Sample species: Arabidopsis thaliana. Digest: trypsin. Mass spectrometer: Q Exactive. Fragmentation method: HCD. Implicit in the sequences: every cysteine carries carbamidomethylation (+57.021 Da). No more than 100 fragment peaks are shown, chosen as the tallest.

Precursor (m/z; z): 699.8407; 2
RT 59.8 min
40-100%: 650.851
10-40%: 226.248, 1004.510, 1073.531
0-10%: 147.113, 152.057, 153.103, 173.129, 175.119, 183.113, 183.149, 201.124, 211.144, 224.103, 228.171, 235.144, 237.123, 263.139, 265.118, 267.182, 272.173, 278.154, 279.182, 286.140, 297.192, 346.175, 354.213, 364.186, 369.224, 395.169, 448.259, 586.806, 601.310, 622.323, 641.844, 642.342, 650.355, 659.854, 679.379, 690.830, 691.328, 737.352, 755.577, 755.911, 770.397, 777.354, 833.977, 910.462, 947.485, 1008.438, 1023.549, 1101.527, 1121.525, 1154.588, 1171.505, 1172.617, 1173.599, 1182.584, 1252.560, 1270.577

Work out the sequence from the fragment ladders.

The precursor, m/z 699.8407 with charge state 2+, has neutral mass 1397.667 Da.

y ladder (C-terminus first), start = water + proton (19.018):
y1 147.113: +128.095 = K
y2 278.154: +131.041 = M
y4 448.259: +170.105 = possibly A + V, or G + L/I (order not shown)
y6 622.323: +174.064 = perhaps S + S
y7 737.352: +115.029 = D
y9 947.485: +210.133 = possibly L/I + P (order not shown)
y10 1004.510: +57.025 = G
y11 1171.505: +166.995 = S(+79.97)
y12 1270.577: +99.072 = V
Difference between MH+ and the last y ion: 128.10 = K

b ladder, starting at 1.007 for a proton, read from the N-terminus:
b2 228.171: +227.164 = possibly K + V (order not shown)
b3 395.169: +166.998 = S(+79.97)
b 777.354: +382.185 = an unread stretch
b 1008.438: +231.084 = possibly A + C(+57.02) (order not shown)
b 1121.525: +113.087 = L/I
b 1252.560: +131.035 = M
MH+ - H2O - last b ion: 128.10 = K

The complement of y 448.259 lies 57.02 from b 1008.438: G

Combined: KVS(ph)G<210.133>D<174.064>GLMK. These steps give only the mass of each gap. Leu and Ile weigh the same, so both are written L.

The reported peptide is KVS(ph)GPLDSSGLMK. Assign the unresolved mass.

PL weighs 210.137, for the gap of 210.133.
SS weighs 174.064, for the gap of 174.064.
Total: 1397.663 Da calculated, 1397.667 Da from the precursor.

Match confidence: near certain, 99%
Fragment matches: 147.113: y1+, 211.144: b2-NH3+, 228.171: b2+, 278.154: y2+, 297.192: b3-H3PO4+, 354.213: b4-H3PO4+, 395.169: b3+, 448.259: y4+, 586.806: y12-H3PO4++, 622.323: y6+, 650.851: parent-H3PO4++, 679.379: b7-H3PO4+, 690.830: parent-H2O++, 691.328: parent-NH3++, 737.352: y7+, 777.354: b7+, 910.462: b10-H3PO4+, 947.485: y9+, 1004.510: y10+, 1008.438: b10+, 1023.549: b11-H3PO4+, 1073.531: y11-H3PO4+, 1121.525: b11+, 1154.588: b12-H3PO4+, 1171.505: y11+, 1252.560: b12+, 1270.577: y12+